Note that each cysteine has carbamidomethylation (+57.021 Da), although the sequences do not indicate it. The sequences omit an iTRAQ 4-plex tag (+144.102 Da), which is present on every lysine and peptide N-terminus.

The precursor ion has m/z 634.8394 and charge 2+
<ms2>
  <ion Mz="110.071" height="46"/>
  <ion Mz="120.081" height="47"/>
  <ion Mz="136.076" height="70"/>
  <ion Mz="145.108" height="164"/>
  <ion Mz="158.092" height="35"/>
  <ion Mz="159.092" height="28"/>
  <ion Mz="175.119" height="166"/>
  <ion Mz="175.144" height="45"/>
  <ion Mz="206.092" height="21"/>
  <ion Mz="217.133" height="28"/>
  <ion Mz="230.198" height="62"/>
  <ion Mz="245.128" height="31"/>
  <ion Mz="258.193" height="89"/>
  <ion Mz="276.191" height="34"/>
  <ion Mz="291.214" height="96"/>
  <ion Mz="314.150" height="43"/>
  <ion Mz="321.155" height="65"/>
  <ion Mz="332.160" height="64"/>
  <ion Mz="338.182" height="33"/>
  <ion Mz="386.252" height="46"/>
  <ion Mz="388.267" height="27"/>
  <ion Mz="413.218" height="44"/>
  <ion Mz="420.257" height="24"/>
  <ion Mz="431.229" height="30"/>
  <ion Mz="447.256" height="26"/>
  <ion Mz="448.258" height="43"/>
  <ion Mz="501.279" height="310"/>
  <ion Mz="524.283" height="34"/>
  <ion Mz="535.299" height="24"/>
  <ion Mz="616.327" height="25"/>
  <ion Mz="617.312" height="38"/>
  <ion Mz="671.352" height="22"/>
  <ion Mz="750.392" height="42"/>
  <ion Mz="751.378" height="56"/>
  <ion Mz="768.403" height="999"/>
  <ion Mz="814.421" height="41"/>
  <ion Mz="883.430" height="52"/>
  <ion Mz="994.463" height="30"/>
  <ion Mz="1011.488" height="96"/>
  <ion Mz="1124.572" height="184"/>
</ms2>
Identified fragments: 120.081 [immonium F], 136.076 [immonium Y], 145.108 [cleaved tag], 158.092 [y1-17], 175.119 [y1], 217.133 [internal PF-28], 230.198 [a1], 245.128 [internal PF], 258.193 [b1], 314.150 [internal PFS-18], 321.155 [y2-17], 332.160 [internal PFS], 338.182 [y2], 386.252 [b2], 431.229 [internal PFSV], 501.279 [b3], 524.283 [y4], 671.352 [y5], 750.392 [y6-18], 751.378 [y6-17], 768.403 [y6], 814.421 [b6-18], 883.430 [y7], 994.463 [y8-17], 1011.488 [y8]
Possible identities:
* LQDPFSVYR (confidence 99%)
Molecular formula: C56[13C]3H89N14[15N]O16; Calculated monoisotopic mass: 1267.6683 Da; Backbone bonds with an ion: 7 of 8; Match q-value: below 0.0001; Protein: Succinate dehydrogenase [ubiquinone] iron-sulfur subunit, mitochondrial (Sdhb, Q9CQA3); Residues: 236-244; Taxon: Mus musculus; Measured neutral mass: 1267.664 Da; Order not fixed by the main ion series: S6-V7

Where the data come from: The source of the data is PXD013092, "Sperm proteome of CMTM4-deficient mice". Taxon: Mus musculus. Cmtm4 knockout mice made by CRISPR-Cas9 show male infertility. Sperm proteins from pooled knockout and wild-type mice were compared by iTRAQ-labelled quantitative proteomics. enzyme=trypsin. Measurements were performed with Q Exactive as the instrument.